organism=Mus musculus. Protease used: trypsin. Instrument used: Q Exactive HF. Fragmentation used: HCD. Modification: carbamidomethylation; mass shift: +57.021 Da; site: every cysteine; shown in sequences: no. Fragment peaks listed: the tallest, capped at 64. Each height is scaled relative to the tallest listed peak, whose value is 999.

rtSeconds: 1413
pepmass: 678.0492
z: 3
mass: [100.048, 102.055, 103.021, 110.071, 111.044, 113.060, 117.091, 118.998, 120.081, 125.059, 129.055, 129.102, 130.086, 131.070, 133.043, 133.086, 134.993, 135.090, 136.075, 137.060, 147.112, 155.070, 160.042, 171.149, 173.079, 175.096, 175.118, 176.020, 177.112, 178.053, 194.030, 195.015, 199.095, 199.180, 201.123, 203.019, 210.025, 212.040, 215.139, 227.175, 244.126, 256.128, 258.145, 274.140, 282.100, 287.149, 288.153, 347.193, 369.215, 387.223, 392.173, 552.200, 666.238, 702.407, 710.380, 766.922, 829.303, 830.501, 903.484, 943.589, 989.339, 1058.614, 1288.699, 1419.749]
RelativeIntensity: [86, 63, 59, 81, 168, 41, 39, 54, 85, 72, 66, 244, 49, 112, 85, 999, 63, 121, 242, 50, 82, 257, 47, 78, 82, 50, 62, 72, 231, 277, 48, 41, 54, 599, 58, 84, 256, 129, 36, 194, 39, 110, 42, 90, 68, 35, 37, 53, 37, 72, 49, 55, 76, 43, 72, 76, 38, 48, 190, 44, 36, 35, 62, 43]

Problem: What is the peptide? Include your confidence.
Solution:
1) IISSVIMTEDIKLNKAEK, near certain

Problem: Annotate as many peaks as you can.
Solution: 102.055 [imm. E] | 129.102 [y1-H2O] | 130.086 [y1-NH3] | 147.112 [y1] | 199.180 [a2] | 227.175 [b2] | 256.128 [internal SSV-H2O] | 258.145 [y2-H2O] | 274.140 [internal SSV] | 288.153 [internal ISS] | 347.193 [y3] | 387.223 [internal ISSV] | 702.407 [y6] | 710.380 [y12++] | 766.922 [y13++] | 830.501 [y7] | 903.484 [y16++] | 943.589 [y8] | 1058.614 [y9] | 1288.699 [y11] | 1419.749 [y12]

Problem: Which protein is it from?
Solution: Eukaryotic translation initiation factor 4 gamma 1 (Eif4g1, Q6NZJ6), residues 719 to 736.